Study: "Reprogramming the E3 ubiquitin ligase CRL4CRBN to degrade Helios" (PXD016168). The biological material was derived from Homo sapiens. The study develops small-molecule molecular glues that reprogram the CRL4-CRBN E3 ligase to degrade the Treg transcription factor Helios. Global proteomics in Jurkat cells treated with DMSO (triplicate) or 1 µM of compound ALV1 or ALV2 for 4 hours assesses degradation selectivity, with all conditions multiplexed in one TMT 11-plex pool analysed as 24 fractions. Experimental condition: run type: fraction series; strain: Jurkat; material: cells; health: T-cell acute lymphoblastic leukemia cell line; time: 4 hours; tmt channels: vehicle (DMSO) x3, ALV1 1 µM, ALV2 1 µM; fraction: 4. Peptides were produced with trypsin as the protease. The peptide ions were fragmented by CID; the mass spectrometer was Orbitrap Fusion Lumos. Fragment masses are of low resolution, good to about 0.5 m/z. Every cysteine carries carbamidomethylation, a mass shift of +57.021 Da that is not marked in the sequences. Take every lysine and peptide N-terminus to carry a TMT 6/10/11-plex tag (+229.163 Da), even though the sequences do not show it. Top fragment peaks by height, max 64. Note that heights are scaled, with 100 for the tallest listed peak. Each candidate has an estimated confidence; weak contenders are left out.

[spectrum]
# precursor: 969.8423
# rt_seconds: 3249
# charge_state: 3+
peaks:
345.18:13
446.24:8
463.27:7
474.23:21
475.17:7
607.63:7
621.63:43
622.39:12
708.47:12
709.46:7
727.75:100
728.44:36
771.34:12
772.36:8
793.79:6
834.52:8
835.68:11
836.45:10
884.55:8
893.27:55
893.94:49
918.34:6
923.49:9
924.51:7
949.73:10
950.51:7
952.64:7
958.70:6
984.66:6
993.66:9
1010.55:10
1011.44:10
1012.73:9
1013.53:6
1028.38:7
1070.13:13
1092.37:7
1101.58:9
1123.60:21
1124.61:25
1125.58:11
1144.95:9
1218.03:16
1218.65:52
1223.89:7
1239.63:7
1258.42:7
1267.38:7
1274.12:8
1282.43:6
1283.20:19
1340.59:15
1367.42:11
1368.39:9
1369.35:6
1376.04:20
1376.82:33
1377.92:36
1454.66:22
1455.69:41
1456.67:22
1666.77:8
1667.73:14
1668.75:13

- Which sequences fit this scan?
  {"DEPAELKPDSEDLSSQSSASK": "high"}

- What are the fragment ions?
  727.75 is y12^2, 893.27 is b12^2, 621.63 is b7^2, 1124.61 is y17-H2O^2, 1454.66 is y12, 474.23 is b2, 1123.60 is y9, 1218.03 is y19^2, 345.18 is b1, 771.34 is b5, 708.47 is y5, 835.68 is b11^2, 1010.55 is y8, 836.45 is y6, 949.73 is b13^2, 1012.73 is y15^2, 923.49 is y7, 1666.77 is y14, 772.36 is b5 M+1, 475.17 is b2 M+1, 463.27 is y2, 1282.43 is y20^2